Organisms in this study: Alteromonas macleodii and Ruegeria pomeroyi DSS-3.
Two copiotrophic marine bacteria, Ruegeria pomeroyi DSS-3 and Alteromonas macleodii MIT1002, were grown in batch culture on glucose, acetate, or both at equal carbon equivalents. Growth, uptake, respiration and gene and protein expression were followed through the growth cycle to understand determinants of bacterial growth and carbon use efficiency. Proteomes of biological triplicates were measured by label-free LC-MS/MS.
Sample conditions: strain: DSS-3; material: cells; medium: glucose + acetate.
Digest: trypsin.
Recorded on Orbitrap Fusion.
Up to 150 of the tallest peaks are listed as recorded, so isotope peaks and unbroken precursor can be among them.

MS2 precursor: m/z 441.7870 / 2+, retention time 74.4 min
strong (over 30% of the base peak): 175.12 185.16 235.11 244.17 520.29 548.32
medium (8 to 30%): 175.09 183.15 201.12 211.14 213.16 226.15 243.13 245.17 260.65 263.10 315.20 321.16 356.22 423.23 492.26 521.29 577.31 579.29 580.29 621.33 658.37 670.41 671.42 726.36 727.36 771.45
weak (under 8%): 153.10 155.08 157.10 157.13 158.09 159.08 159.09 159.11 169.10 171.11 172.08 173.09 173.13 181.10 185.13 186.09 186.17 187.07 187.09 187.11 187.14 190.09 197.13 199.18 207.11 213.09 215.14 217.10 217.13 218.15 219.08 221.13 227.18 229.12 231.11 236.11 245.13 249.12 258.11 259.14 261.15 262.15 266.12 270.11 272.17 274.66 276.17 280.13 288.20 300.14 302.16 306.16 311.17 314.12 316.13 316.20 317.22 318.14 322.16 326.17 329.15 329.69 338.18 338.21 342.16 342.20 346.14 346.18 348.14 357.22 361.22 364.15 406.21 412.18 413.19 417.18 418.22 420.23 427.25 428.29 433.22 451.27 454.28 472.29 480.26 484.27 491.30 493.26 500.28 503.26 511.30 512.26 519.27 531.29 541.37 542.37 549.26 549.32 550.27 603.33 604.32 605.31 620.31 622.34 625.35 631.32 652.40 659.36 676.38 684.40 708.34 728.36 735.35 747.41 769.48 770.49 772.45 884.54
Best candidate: LVELLAPK, very high, 99%
Calculated monoisotopic mass: 881.5586 Da | Mass error: +1.0 ppm | Intensity explained: 23% | Bonds covered: 6 of 7 | Protein match: NADPH-dependent 7-cyano-7-deazaguanine reductase (queF, Q5LM10) | Position in protein: 105-112
What each peak is: 244.17 (y2); 185.16 (a2); 670.41 (y6); 315.20 (y3); 213.16 (b2); 671.42 (y6+i); 356.22 (int(ELL)); 226.15 (y2-18); 245.17 (y2+i); 541.37 (y5); 769.48 (y7); 342.20 (b3); 186.17 (a2+i); 428.29 (y4); 338.21 (int(ELL-18)); 770.49 (y7+i); 652.40 (y6-18); 316.20 (y3+i); 542.37 (y5+i); 357.22 (int(ELL)+i)
Another precursor seems to contribute: AAADFTAQPLYR (3+), giving 175.12 (y1); 329.15 (b4); 451.27 (y3); 548.32 (y4); 676.38 (y5); 747.41 (y6)